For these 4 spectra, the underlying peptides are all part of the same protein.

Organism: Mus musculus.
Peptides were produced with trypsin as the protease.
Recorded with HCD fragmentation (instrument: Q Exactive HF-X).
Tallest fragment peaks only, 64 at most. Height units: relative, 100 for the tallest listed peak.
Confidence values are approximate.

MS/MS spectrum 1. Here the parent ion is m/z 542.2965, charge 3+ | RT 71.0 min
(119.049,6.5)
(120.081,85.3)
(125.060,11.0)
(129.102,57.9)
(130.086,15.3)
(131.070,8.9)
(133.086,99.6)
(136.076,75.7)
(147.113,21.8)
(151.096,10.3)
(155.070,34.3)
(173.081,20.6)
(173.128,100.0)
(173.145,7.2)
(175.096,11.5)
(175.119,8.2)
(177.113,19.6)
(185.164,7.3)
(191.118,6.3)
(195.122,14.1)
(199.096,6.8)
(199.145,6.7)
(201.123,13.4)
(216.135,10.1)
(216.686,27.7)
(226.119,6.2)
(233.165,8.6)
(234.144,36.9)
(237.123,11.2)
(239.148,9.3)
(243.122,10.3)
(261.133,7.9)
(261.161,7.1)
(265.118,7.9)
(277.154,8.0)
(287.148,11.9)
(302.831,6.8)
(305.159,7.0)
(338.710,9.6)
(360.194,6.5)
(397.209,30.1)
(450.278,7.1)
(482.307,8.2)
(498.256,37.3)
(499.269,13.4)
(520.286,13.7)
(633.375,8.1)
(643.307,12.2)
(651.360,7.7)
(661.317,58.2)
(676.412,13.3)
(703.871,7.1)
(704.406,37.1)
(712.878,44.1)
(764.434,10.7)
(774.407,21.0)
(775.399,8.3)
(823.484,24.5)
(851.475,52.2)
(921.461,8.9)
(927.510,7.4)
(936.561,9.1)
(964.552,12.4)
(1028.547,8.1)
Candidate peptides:
- SLYRLAFLYTYSK, 99%
Peak annotations:
147.113  y1+
234.144  y2+
397.209  y3+
498.256  y4+
661.317  y5+
774.407  y6+
921.461  y7+
712.878  y11++
201.123  b2+
520.286  b4+
633.375  b5+
704.406  b6+
851.475  b7+
964.552  b8+
129.102  y1-H2O+
130.086  y1-NH3+
216.135  y2-H2O+
643.307  y5-H2O+
703.871  y11-H2O++
173.128  a2+
676.412  a6+
823.484  a7+
936.561  a8+
233.165  int FL-CO
237.123  int YT-CO
261.161  int FL
265.118  int YT
277.154  int LY
120.081  immonium F
136.076  immonium Y

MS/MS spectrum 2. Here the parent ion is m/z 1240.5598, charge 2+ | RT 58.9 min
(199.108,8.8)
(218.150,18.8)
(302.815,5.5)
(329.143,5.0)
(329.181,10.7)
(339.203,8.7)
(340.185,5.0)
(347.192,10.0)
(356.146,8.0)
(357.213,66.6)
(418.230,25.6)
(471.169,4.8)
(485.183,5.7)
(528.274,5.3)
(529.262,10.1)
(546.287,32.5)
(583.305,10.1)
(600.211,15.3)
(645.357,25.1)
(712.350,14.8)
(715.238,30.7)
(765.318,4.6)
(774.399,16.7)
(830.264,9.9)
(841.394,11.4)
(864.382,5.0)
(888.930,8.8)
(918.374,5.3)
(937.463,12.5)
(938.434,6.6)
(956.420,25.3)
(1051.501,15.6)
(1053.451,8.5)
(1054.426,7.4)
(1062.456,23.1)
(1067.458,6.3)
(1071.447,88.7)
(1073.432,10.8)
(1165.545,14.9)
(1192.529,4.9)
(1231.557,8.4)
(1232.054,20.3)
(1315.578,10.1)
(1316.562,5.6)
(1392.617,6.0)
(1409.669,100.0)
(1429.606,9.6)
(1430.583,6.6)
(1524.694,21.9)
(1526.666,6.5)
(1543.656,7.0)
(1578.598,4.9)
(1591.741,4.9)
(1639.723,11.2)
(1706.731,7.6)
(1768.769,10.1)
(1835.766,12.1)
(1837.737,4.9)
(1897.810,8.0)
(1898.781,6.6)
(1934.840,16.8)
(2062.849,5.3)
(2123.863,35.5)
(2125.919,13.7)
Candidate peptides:
- KLDPEEEDDPFNNYEVQAEAK, 99%
Peak annotations:
218.150  y2+
347.192  y3+
418.230  y4+
546.287  y5+
645.357  y6+
774.399  y7+
937.463  y8+
1051.501  y9+
1165.545  y10+
1409.669  y12+
1524.694  y13+
1639.723  y14+
1768.769  y15+
1897.810  y16+
1062.456  y18++
357.213  b3+
583.305  b5+
712.350  b6+
841.394  b7+
956.420  b8+
1071.447  b9+
1315.578  b11+
1429.606  b12+
1543.656  b13+
1706.731  b14+
1835.766  b15+
1934.840  b16+
1067.458  b18++
329.181  y3-H2O+
528.274  y5-H2O+
529.262  y5-NH3+
339.203  b3-H2O+
340.185  b3-NH3+
1054.426  b9-NH3+
1231.557  parent-H2O++
1232.054  parent-NH3++
329.143  int QAE
356.146  int PEE
471.169  int DPEE
600.211  int PEEED
715.238  int PEEEDD
765.318  int PFNNYE

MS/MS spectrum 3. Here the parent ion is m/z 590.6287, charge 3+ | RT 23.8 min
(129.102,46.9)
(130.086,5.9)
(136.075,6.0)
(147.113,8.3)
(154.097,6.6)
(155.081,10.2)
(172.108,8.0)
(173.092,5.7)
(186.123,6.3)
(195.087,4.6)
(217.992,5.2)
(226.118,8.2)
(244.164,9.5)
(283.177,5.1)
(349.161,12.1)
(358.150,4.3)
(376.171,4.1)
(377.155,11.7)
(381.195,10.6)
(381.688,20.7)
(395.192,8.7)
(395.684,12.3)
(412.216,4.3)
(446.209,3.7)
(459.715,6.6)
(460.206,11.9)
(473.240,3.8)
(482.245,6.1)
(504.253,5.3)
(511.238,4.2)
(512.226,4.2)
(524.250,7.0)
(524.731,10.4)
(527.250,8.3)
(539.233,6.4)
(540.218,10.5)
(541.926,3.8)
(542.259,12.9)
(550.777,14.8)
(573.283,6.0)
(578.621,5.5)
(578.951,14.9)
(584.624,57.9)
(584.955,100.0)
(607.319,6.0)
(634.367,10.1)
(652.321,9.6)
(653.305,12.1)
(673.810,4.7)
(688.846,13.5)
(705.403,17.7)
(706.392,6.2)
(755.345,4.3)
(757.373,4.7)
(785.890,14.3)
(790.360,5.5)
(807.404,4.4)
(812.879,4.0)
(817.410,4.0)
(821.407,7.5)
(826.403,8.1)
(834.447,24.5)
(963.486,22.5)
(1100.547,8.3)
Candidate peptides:
- QAGHYLHEEAARYPK, 99%
Peak annotations:
147.113  y1+
244.164  y2+
634.367  y5+
705.403  y6+
834.447  y7+
963.486  y8+
482.245  y8++
1100.547  y9+
550.777  y9++
607.319  y10++
688.846  y11++
757.373  y12++
785.890  y13++
821.407  y14++
129.102  y1-H2O+
130.086  y1-NH3+
817.410  y7-NH3+
473.240  y8-H2O++
542.259  y9-NH3++
376.171  b4-H2O+
377.155  b4-NH3+
539.233  b5-H2O+
540.218  b5-NH3+
652.321  b6-H2O+
653.305  b6-NH3+
790.360  b7-NH3+
395.192  b7-H2O++
395.684  b7-NH3++
459.715  b8-H2O++
460.206  b8-NH3++
524.731  b9-NH3++
673.810  b12-NH3++
755.345  b13-NH3++
172.108  a2+
584.624  parent-H2O+++
584.955  parent-NH3+++
195.087  int GH
358.150  int GHY
136.075  immonium Y

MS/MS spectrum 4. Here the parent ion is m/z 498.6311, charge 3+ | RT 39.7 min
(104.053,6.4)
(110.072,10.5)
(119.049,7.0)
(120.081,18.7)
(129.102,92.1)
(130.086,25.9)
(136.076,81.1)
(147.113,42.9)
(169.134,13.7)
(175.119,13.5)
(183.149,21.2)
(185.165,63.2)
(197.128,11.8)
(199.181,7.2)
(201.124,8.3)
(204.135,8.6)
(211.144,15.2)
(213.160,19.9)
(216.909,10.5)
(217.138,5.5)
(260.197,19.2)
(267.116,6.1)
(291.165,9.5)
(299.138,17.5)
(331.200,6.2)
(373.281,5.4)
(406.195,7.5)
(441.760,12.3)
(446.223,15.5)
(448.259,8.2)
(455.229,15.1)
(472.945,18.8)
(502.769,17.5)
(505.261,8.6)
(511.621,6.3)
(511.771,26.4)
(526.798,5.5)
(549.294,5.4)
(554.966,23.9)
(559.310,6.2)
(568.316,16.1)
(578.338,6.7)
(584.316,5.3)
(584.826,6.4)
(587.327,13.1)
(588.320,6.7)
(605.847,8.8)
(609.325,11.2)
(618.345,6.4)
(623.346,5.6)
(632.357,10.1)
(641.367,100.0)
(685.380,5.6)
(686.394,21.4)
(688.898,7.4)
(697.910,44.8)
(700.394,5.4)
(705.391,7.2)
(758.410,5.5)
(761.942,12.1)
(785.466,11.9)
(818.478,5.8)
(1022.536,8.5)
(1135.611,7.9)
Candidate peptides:
- VLAQLRDHSTLLK, 99%
Peak annotations:
147.113  y1+
260.197  y2+
373.281  y3+
605.847  y10++
641.367  y11++
697.910  y12++
213.160  b2+
129.102  y1-H2O+
130.086  y1-NH3+
632.357  y11-H2O++
688.898  y12-H2O++
185.165  a2+
110.072  immonium H
Likely also present: TDSRDKPLKDVIIVDSGK, 4+, precursor 497.28. Ions: y2+ 204.135, y3+ 291.165, y4+ 406.195, y5+ 505.261, y6+ 618.345

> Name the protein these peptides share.
Calcineurin-binding protein cabin-1 (Cabin1, G3X8Q1).